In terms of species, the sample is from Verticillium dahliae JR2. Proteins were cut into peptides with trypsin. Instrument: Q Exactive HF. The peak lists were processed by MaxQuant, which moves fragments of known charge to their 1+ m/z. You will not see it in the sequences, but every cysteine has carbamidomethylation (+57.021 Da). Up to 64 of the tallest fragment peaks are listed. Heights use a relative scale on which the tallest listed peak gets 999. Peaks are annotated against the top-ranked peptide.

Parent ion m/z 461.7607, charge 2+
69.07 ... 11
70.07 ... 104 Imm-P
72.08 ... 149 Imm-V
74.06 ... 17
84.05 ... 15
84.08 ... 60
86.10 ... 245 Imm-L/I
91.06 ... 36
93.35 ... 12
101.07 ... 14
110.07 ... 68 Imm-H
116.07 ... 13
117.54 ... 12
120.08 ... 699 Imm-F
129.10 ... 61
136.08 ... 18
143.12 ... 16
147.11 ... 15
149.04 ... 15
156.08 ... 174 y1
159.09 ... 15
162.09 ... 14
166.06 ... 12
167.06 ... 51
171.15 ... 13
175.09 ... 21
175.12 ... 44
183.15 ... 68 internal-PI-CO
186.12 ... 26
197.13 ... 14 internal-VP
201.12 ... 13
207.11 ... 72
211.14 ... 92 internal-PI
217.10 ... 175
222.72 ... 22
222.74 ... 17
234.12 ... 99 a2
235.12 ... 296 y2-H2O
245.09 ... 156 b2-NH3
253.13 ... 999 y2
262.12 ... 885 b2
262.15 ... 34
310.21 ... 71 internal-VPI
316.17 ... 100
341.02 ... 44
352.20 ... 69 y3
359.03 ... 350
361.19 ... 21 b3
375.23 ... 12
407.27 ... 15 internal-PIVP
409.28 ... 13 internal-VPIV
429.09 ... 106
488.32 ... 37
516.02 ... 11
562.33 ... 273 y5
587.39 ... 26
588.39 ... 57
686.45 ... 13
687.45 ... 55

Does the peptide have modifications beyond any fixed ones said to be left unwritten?
No, nothing to report.

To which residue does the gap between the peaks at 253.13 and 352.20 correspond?
The gap amounts to 99.07; the matching residue is valine (V) at residue mass 99.07.

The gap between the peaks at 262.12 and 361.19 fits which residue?
The distance between the peaks is 99.07, which fits the residue mass of valine (V), 99.07.

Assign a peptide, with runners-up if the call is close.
{"FNVPIVPH": "95%"}

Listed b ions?
b2 and b3.